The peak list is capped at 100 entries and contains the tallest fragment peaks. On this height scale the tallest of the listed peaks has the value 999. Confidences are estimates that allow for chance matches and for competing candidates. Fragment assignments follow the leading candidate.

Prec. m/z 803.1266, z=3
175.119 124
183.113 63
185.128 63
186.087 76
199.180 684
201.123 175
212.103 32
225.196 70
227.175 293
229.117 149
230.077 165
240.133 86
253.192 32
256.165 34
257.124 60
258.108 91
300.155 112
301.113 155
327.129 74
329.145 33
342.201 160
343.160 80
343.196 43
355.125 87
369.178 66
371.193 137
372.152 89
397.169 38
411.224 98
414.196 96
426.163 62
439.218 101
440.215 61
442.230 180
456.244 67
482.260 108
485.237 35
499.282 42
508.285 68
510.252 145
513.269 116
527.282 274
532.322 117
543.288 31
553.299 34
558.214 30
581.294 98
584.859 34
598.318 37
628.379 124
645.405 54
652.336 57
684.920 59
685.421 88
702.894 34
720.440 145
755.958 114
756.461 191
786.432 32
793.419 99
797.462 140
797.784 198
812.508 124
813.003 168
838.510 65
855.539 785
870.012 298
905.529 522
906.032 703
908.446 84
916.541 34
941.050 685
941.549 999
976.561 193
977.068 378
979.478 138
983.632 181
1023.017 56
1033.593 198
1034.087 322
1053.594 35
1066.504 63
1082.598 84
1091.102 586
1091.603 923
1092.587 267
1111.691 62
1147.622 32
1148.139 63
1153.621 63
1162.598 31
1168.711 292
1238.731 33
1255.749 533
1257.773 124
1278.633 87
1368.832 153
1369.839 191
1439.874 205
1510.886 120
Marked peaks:
175.119 y1
183.113 int. IS-H2O
185.128 int. LA
186.087 int. NA
199.180 a2
201.123 int. IS
227.175 b2
229.117 int. LD
230.077 int. DN
256.165 int. LAA
257.124 int. NAA
258.108 int. AAD
300.155 int. ADL
301.113 int. DNA
329.145 int. AAAD
342.201 b3
343.160 int. LDN
343.196 int. AAIS
371.193 int. AADL
372.152 int. DNAA
414.196 int. LDNA
439.218 b4-NH3
456.244 b4
510.252 b5-NH3
527.282 b5
532.322 y4
581.294 b6-NH3
584.859 y10++
598.318 b6
628.379 y11++
645.405 y5
652.336 b7-NH3
684.920 y12++
685.421 y12++ 13C
720.440 y13++
755.958 y14++
756.461 y14++ 13C
797.462 parent-NH3+++
812.508 y15++
813.003 y15++ 13C
838.510 y7-NH3
855.539 y7
870.012 y16++
905.529 y17++
906.032 y17++ 13C
941.050 y18++
941.549 y18++ 13C
976.561 y19++
977.068 y19++ 13C
983.632 y8
1033.593 y20++
1034.087 y20++ 13C
1082.598 y21-NH3++
1091.102 y21++
1091.603 y21++ 13C
1111.691 y9
1168.711 y10
1238.731 y11-NH3
1255.749 y11
1368.832 y12
1369.839 y12 13C
1439.874 y13
1510.886 y14
Candidates, best first:
1. LLDNAAADLAAISGQKPLITK[Carbamidomethyl]AR (prob. 0.70)
2. other (prob. 0.30)

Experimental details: Sample conditions: method: data-dependent acquisition. The proteins underwent trypsin digestion. Tandem mass spectra were obtained by HCD.